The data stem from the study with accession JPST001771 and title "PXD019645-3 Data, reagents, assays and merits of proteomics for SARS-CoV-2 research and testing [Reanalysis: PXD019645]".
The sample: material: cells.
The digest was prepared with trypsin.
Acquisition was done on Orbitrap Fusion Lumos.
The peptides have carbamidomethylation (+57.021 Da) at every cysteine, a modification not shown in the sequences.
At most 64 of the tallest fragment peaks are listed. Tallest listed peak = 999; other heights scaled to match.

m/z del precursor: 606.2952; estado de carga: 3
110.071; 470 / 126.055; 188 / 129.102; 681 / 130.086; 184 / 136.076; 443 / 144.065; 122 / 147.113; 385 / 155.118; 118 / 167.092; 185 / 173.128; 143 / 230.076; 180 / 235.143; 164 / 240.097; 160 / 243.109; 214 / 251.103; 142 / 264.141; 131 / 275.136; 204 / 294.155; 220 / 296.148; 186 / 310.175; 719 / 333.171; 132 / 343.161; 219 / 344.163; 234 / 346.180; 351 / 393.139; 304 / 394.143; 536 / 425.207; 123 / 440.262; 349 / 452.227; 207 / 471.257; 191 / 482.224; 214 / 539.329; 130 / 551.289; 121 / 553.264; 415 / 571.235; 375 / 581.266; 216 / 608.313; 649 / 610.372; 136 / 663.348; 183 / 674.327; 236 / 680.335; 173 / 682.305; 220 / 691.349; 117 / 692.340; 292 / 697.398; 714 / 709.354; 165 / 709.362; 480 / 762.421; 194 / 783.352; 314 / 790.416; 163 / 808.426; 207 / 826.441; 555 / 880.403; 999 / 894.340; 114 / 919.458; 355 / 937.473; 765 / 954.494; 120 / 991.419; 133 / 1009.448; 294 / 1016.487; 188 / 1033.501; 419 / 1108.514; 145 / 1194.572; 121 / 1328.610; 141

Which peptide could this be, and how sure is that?
KADGVHTVEPTEAGDYK
Confidence: almost certain, 99%

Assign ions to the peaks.
mz,ion
880.40,y8
937.47,b9
310.18,y2
129.10,y1-H2O
608.31,b6
709.36,b7
110.07,imm. H
136.08,imm. Y
553.26,y5
147.11,y1
571.24,int(PTEAGD)
919.46,b9-H2O
346.18,b7-H2O++
783.35,y7
1009.45,y9
692.34,b7-NH3
294.16,int(GVH)
682.31,y6
343.16,int(ADGV)
482.22,y4
808.43,b8
471.26,b5
296.15,b6-NH3++
130.09,y1-NH3
790.42,b8-H2O
1108.51,y10
1328.61,y12-H2O
425.21,y3
691.35,b7-H2O

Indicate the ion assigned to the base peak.
It is y8 at m/z 880.403: the last 8 residues (PTEAGDYK), charge 1+.

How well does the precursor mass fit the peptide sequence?
From the calculated m/z, 606.2952, an error of -0.1 ppm follows.

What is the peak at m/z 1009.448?
m/z 1009.448 is identified as y9, representing the last 9 residues (EPTEAGDYK), charge 1+.